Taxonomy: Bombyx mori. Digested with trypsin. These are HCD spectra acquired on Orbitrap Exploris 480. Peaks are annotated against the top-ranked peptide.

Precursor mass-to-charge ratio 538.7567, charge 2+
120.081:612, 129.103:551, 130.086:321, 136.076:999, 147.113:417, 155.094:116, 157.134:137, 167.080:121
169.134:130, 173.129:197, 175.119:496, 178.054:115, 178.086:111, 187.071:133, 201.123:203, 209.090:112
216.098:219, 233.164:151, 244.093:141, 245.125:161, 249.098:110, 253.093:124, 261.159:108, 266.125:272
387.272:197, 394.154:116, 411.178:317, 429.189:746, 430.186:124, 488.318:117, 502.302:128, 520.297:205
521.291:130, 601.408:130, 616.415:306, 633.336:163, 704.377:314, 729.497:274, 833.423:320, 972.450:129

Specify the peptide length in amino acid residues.
Number of residues: 9.

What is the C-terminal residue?
It is arginine (R).

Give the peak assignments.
[(175.119, "y1"), (216.098, "a2"), (244.093, "b2"), (387.272, "y3"), (502.302, "y4"), (633.336, "y5"), (704.377, "y6"), (833.423, "y7")]

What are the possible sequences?
- NEEAMDVLR (high, 99%)

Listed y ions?
y1, y3, y4, y5, y6 and y7.

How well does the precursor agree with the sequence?
Taking 538.7557 as the calculated m/z, the error equals +1.9 ppm.